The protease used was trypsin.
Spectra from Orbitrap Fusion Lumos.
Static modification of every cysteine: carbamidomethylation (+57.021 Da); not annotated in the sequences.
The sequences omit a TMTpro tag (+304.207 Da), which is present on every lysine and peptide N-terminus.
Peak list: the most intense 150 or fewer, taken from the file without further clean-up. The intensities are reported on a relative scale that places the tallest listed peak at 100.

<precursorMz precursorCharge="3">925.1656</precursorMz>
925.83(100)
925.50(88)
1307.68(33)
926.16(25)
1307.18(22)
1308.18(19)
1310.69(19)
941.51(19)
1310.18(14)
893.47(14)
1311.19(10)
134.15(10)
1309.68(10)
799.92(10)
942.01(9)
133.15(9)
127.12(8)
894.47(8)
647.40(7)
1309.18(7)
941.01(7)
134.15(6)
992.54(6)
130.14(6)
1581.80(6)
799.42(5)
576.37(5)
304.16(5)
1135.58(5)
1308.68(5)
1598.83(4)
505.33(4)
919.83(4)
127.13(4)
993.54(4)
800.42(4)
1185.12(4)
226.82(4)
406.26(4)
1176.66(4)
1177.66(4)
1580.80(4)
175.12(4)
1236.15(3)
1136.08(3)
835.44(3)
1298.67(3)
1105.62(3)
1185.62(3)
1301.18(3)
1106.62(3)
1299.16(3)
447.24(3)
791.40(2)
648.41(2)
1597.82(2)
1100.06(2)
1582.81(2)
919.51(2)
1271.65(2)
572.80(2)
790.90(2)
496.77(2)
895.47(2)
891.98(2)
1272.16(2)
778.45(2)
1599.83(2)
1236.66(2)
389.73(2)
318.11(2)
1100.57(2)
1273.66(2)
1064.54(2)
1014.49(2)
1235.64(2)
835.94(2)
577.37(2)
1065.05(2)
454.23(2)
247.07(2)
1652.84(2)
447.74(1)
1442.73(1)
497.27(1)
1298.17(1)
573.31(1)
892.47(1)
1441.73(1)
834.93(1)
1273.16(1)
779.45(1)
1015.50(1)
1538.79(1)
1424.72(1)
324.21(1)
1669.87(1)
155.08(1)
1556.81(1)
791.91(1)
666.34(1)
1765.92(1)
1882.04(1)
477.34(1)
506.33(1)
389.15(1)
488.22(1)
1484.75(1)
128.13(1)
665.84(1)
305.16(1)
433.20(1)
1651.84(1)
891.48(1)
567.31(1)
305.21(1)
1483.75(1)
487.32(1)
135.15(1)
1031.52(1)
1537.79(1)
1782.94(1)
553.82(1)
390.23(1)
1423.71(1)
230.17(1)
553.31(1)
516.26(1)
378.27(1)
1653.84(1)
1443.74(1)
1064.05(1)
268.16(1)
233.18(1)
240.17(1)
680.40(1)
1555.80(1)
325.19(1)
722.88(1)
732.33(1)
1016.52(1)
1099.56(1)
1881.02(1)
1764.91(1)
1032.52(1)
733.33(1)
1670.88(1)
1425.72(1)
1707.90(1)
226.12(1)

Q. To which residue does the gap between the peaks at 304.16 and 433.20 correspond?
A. With a residue mass of 129.04, glutamate (E) matches the gap of 129.04.

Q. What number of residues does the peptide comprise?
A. 24 residues.

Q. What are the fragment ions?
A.
* 175.12 = y1
* 304.16 = y2
* 433.20 = y3
* 1031.52 = y9
* 516.26 = y9++
* 572.80 = y10++
* 665.84 = y12++
* 1597.82 = y15
* 799.42 = y15++
* 834.93 = y16++
* 891.48 = y17++
* 1881.02 = y18
* 941.01 = y18++
* 1064.05 = y20++
* 1099.56 = y21++
* 406.26 = b1
* 505.33 = b2
* 576.37 = b3
* 647.40 = b4
* 778.45 = b5
* 893.47 = b6
* 992.54 = b7
* 1105.62 = b8
* 1176.66 = b9
* 1014.49 = y9-NH3
* 1483.75 = y14-NH3
* 1580.80 = y15-NH3
* 790.90 = y15-NH3++
* 1651.84 = y16-NH3
* 1764.91 = y17-NH3
* 487.32 = b2-H2O
* 378.27 = a1
* 477.34 = a2
* 155.08 = internal PG
* 226.12 = internal APG
* 247.07 = internal MD
* 268.16 = internal PGI
* 318.11 = internal AMD
* 325.19 = internal PGIG
* 389.15 = internal AAMD
* 454.23 = internal PGIGE
* 567.31 = internal PGIGEI
* 305.21 = intact tag
* 127.12 = reporter ion
* 127.13 = reporter ion
* 128.13 = reporter ion
* 130.14 = reporter ion
* 133.15 = reporter ion
* 134.15 = reporter ion
* 134.15 = reporter ion
* 135.15 = reporter ion
* 305.16 = y2 M+1
* 506.33 = b2 M+1
* 573.31 = y10++ M+1
* 577.37 = b3 M+1
* 648.41 = b4 M+1
* 666.34 = y12++ M+1
* 779.45 = b5 M+1
* 791.40 = y15-NH3++ M+1
* 799.92 = y15++ M+1
* 800.42 = y15++ M+2
* 894.47 = b6 M+1
* 895.47 = b6 M+2
* 993.54 = b7 M+1
* 1015.50 = y9-NH3 M+1
* 1032.52 = y9 M+1
* 1106.62 = b8 M+1
* 1177.66 = b9 M+1
* 1484.75 = y14-NH3 M+1
* 1581.80 = y15-NH3 M+1
* 1582.81 = y15-NH3 M+2
* 1598.83 = y15 M+1
* 1599.83 = y15 M+2
* 1882.04 = y18 M+1

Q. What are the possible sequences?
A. TVAAMDVLAPGIGEIIGGSQREER
Probability: 99%

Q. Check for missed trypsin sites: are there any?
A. 1: after R21.